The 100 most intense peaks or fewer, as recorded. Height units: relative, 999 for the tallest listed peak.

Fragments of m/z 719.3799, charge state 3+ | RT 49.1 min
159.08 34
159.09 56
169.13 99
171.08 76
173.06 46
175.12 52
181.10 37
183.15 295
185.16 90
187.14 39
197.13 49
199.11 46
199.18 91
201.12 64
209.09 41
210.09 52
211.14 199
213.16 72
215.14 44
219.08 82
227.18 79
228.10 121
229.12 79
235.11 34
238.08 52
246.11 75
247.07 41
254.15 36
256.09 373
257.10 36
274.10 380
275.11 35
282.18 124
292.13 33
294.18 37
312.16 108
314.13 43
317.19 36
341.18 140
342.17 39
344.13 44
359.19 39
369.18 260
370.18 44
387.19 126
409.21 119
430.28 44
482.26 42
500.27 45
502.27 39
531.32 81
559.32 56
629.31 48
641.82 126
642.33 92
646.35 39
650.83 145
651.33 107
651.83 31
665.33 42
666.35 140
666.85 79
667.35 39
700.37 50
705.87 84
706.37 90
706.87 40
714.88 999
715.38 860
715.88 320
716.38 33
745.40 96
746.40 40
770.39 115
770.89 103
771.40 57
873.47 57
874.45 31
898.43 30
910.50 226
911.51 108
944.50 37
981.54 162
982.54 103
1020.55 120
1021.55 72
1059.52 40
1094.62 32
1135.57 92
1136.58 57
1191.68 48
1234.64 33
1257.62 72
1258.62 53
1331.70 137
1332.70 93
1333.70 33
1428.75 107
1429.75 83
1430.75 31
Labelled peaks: 531.32 y4, 646.35 y5, 873.47 y7, 1020.55 y8, 1135.57 y9, 1234.64 y10, 1331.70 y11, 666.35 y11++, 1428.75 y12, 714.88 y12++, 173.06 b2, 274.10 b3, 387.19 b4, 500.27 b5, 502.27 y8-NH3++, 705.87 y12-H2O++, 770.39 y13-H2O++, 256.09 b3-H2O, 369.18 b4-H2O, 482.26 b5-H2O, 246.11 a3, 359.19 a4, 159.08 int GT, 169.13 int PV-CO, 185.16 int IV-CO, 187.14 int TL-CO, 197.13 int PV, 199.18 int LI-CO, 201.12 int VE-CO, 213.16 int IV, 215.14 int TL, 227.18 int LI, 229.12 int VE, 294.18 int PPV, 312.16 int PVD, 409.21 int PPVD, 257.10 b3-H2O iso1, 275.11 b3 iso1, 370.18 b4-H2O iso1, 666.85 y11++ iso1, 667.35 y11++ iso2, 706.37 y12-H2O++ iso1, 706.87 y12-H2O++ iso2, 715.38 y12++ iso1, 715.88 y12++ iso2, 716.38 y12++ iso3, 770.89 y13-H2O++ iso1, 771.40 y13-H2O++ iso2, 1021.55 y8 iso1, 1136.58 y9 iso1, 1332.70 y11 iso1, 1333.70 y11 iso2, 1429.75 y12 iso1, 1430.75 y12 iso2
Match: DGTLIVEPPVDFQVDRLDK (99%)
Formula: C96H154N24O32 | Bonds covered: 12 of 18 | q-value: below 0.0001 | Taxon: Aliivibrio salmonicida | Precursor neutral mass: 2155.118 Da | Order taken from the database: D1-G2, V6-E7, Q13-V14, R16-K19
Probably mixed in: DMPIAPIYQYVK, 2+, precursor 719.37. Ions: 247.07 b2, 344.13 b3, 700.37 y5, 910.50 y7, 981.54 y8, 1094.62 y9, 1191.68 y10

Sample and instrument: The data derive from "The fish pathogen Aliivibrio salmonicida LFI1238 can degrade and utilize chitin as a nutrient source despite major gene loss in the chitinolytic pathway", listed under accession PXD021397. The sample is from Aliivibrio salmonicida LFI1238. Sample details: strain: LFI1238; medium: minimal medium with 1% beta-chitin as sole carbon source; time: mid-exponential phase. The proteins were cleaved with trypsin. Instrument and fragmentation method: Q Exactive, HCD.